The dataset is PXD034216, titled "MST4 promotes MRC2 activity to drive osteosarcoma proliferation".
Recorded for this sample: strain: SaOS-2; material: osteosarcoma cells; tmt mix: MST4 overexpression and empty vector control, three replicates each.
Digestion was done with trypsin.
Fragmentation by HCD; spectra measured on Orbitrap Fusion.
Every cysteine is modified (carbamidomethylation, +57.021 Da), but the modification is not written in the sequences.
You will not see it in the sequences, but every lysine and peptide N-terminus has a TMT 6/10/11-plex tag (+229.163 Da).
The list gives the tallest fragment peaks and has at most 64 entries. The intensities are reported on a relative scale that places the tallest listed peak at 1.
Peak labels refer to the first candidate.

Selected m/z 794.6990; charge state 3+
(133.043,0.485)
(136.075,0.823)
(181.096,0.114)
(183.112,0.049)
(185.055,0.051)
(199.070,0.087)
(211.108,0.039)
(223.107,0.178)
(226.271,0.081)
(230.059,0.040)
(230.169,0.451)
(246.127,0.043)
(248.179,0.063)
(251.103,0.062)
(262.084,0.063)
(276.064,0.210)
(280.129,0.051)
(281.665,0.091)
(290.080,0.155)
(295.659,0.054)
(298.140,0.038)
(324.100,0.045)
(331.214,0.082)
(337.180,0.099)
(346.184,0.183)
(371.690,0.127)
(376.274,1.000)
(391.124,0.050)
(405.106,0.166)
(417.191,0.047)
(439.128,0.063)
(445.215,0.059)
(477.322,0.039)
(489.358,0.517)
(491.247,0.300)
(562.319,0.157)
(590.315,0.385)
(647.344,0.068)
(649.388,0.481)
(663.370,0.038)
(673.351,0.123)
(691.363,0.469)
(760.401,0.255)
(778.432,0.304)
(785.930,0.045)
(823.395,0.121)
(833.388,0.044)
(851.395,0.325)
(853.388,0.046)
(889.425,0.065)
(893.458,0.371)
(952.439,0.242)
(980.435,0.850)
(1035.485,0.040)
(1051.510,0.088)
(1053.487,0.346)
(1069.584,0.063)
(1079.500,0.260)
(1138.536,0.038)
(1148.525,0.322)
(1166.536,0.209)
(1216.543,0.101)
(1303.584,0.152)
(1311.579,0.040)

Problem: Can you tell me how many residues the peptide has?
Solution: Residues: 15.

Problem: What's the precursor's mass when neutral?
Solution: The value is 2381.075 Da, the product of (m/z − 1.00728) and 3.

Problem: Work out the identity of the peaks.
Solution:
| m/z | ion |
|---|---|
| 376.274 | y1 +K |
| 489.358 | y2 +L |
| 649.388 | y3 +C |
| 778.432 | y4 +E |
| 893.458 | y5 +D |
| 1053.487 | y6 +C |
| 1216.543 | y7 +Y |
| 1303.584 | y8 +S |
| 331.214 | b1 +T |
| 491.247 | b2 +C |
| 590.315 | b3 +V |
| 691.363 | b4 +T |
| 851.395 | b5 +C |
| 980.435 | b6 +E |
| 1079.500 | b7 +V |
| 1166.536 | b8 +S |
| 1035.485 | y6-H2O |
| 673.351 | b4-H2O |
| 833.388 | b5-H2O |
| 1148.525 | b8-H2O |
| 1311.579 | b9-H2O |
| 562.319 | a3 |
| 663.370 | a4 |
| 823.395 | a5 |
| 952.439 | a6 |
| 1051.510 | a7 |
| 1138.536 | a8 |
| 223.107 | int(SY-CO) |
| 251.103 | int(SY) |
| 262.084 | int(TC) |
| 276.064 | int(CD) |
| 290.080 | int(CE) |
| 324.100 | int(YC) |
| 391.124 | int(TCE) |
| 405.106 | int(CDE) |
| 439.128 | int(YCD) |
| 133.043 | C(cam) immonium |
| 136.075 | Y immonium |
| 230.169 | intact tag |

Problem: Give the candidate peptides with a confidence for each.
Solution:
  TCVTCEVSYCDECLK [99%]

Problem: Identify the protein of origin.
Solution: E3 ubiquitin-protein ligase Midline-1 (MID1, O15344), residues 133 to 147.

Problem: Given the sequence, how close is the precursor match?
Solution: Computed m/z 794.6999, giving -1.1 ppm error.

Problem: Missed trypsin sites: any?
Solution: Zero missed sites.

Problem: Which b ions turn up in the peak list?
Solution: b1, b2, b3, b4, b5, b6, b7 and b8.